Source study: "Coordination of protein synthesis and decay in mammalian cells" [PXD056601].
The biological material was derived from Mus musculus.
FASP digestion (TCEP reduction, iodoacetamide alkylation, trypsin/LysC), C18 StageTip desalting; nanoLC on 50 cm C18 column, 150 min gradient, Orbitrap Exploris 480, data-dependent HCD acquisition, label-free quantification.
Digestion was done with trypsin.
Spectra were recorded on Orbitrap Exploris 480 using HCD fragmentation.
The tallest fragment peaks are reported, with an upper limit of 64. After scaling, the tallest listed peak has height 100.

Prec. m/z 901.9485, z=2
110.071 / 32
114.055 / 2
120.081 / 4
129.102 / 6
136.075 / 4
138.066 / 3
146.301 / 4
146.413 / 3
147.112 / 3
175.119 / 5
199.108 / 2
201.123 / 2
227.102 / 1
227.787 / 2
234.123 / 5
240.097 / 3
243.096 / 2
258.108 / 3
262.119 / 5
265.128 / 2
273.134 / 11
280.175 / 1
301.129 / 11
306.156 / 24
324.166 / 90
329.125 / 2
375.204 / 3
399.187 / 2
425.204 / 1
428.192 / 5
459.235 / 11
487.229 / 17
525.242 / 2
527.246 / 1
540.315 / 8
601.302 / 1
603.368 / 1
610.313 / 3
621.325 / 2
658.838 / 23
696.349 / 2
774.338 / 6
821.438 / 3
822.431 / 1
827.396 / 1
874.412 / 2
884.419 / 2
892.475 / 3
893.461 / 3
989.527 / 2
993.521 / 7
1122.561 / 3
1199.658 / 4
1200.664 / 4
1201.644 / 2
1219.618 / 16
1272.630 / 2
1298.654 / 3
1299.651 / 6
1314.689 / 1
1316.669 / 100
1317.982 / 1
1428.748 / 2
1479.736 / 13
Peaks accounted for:
imm. H	110.071
imm. Y	136.075
y1	175.119
internal PE-CO	199.108
internal SI	201.123
internal PE	227.102
internal HY-CO	273.134
internal HY	301.129
b3-H2O	306.156
b3	324.166
internal PETA	399.187
internal PPET	425.204
a4	459.235
b4	487.229
y11-H2O^2	601.302
y11^2	610.313
y5	621.325
y12^2	658.838
y7	821.438
y8	892.475
y9	993.521
y10	1122.561
y11	1219.618
y12-H2O	1298.654
y12-NH3	1299.651
y12	1316.669
y13	1479.736
Peptide: SVHYPPETASIMLMAR
Match confidence: 99%
Mods: none
Formula: C79H127N21O23S2
Precursor error: -1.7 ppm
Intensity explained: 79%
Backbone bonds with an ion: 9 of 15
Protein: Protein-lysine N-trimethyltransferase SMYD5 (Smyd5, Q3TYX3)
Location: 156-171
Organism: Mus musculus
Precursor neutral mass: 1801.882 Da
Order not shown by the fragments: S1-H3, S10-I11, M12-A15